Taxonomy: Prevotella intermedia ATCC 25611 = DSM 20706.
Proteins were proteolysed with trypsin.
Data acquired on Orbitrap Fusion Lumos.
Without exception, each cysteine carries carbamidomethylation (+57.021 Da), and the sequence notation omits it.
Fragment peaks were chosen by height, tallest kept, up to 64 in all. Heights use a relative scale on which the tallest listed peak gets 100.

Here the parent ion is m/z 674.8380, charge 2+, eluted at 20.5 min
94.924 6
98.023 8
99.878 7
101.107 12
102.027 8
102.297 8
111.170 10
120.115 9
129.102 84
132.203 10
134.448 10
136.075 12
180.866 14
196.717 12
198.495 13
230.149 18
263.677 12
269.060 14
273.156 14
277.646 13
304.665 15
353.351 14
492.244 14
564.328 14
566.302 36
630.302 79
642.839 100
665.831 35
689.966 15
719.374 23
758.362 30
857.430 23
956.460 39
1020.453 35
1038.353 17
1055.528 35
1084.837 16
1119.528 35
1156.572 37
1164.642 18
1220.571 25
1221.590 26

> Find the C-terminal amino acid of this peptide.
R = arginine.

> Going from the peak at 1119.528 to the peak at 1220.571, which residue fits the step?
The residue mass of threonine (T) is 101.048, which matches the gap of 101.043.

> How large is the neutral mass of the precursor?
In daltons, 1347.661, from (m/z − 1.00728) × 2.

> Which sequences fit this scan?
KTVM[Dioxidation]VQPNM[Oxidation]PR
Confidence: high
Runners-up: none close

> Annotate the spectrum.
a1 = 101.11, b2 = 230.15, b4 = 492.24, y5-CH4SO = 566.30, y5 = 630.30, p-CH4SO²⁺ = 642.84, p-H2O²⁺ = 665.83, b6 = 719.37, y6 = 758.36, y7 = 857.43, y8-CH4SO = 956.46, y8 = 1020.45, y9-CH4SO = 1055.53, y9 = 1119.53, y10-CH4SO = 1156.57, y10 = 1220.57

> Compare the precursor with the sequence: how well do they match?
theoretical_mz=674.8392; error=-1.8 ppm.

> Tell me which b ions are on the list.
b2, b4 and b6.